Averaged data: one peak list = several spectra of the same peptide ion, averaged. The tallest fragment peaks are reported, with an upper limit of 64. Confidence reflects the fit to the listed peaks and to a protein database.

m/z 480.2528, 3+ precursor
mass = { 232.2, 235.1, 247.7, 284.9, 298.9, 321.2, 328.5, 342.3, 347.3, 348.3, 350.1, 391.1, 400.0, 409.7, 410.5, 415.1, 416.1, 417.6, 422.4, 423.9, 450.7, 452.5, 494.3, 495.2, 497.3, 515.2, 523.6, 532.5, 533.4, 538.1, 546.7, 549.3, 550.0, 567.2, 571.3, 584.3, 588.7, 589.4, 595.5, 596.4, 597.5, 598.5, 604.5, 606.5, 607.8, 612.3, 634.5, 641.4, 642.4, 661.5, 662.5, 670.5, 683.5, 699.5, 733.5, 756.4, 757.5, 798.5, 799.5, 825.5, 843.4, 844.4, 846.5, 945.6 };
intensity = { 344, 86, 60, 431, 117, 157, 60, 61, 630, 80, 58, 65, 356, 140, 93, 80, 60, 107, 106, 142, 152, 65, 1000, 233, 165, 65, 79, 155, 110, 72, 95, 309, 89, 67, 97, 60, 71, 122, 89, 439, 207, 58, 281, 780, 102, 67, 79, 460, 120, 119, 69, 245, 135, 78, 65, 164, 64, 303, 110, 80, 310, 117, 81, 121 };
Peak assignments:
232.2  y2
347.3  y3
494.3  y4
247.7  y4²⁺
641.4  y5
321.2  y5²⁺
756.4  y6
843.4  y7
422.4  y7²⁺
606.5  y10²⁺
670.5  y11²⁺
497.3  b4
596.4  b5
298.9  b5²⁺
683.5  b6
342.3  b6²⁺
798.5  b7
400.0  b7²⁺
945.6  b8
604.5  b10²⁺
661.5  y11-H2O²⁺
595.5  b10-H2O²⁺
495.2  y4 iso1
597.5  b5 iso1
642.4  y5 iso1
757.5  y6 iso1
799.5  b7 iso1
844.4  y7 iso1
Sequences that fit:
#1 VQRLVSDFFDGR (0.99)
Chemical formula: C64H99N19O19; Source protein: Ribosome-associated molecular chaperone sks2 (sks2, Q10284); Protein positions: 348-359; Residues whose order the peaks leave open: R3-L4, G11-R12

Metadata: Sample: Schizosaccharomyces pombe. How were the ions fragmented? By CID. MS2 resolution: low (0.5 m/z tolerance).